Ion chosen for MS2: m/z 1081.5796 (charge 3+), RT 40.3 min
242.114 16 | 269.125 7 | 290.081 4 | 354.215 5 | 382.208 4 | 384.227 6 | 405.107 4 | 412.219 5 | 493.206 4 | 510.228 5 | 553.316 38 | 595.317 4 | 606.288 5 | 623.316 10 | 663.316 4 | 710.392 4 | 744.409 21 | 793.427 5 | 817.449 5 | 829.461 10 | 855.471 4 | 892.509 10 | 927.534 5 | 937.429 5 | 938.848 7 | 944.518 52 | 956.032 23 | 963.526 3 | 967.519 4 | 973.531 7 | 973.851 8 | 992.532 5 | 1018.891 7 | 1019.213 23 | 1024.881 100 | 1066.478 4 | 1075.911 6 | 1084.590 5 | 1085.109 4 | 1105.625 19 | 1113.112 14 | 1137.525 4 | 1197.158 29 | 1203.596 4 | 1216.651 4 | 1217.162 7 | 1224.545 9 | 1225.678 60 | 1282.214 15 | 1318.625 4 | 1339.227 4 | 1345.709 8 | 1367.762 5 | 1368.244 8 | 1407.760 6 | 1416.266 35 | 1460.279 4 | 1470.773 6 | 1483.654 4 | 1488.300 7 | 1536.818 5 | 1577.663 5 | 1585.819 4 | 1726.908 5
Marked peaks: 892.509 y10+ | 1105.625 y12+ | 553.316 y12++ | 744.409 y16++ | 829.461 y18++ | 927.534 y20++ | 956.032 y21++ | 1084.590 y23++ | 1113.112 y24++ | 1197.158 y26++ | 1225.678 y27++ | 1282.214 y28++ | 1339.227 y29++ | 1367.762 y30++ | 1416.266 y31++ | 1488.300 y33++ | 992.532 y33+++ | 1536.818 y34++ | 1024.881 y34+++ | 412.219 b5+ | 793.427 b9+ | 1585.819 b18+ | 1470.773 b33++ | 1216.651 y27-H2O++ | 1217.162 y27-NH3++ | 1407.760 y31-NH3++ | 663.316 b8-NH3+ | 384.227 a5+ | 1075.911 parent-NH3+++ | 242.114 internal PGS | 269.125 internal PGN | 354.215 internal PAGK | 382.208 internal PGNI | 510.228 internal PGSPGN
Peptide matches:
1. GLPGSPGNIGPAGKEGPVGLPGIDGRPGPIGPAGAR, 90%
PTMs: none
Chemical formula: C142H232N44O43
Theoretical neutral mass: 3241.7320 Da
From protein: Collagen alpha-2(I) chain (COL1A2, P08123)
Protein positions: 451-486
Measured neutral mass: 3241.717 Da
Residues the ladder does not order: G1-L2, G4-S5, P11-A12, K14-E15, P17-V18, G19-L20, P21-D24, G25-R26, P27-A33, G34-R36

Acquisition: The sample was obtained from Homo sapiens. Conditioned medium fractionated with 30 kDa and 3 kDa spin filters; cell lysate short SDS-PAGE and in-gel digestion; nanoUPLC C18 reversed phase coupled to a Q Exactive Plus, positive mode, top-12 HCD, label-free. Experimental condition: strain: primary adipose-derived stem cells; medium: StemPro E8 serum- and albumin-free medium; time: 24 h preconditioning; method: nanoUPLC C18 reversed phase, Q Exactive Plus, positive mode, label-free. Digest: trypsin. The fragments were produced by HCD.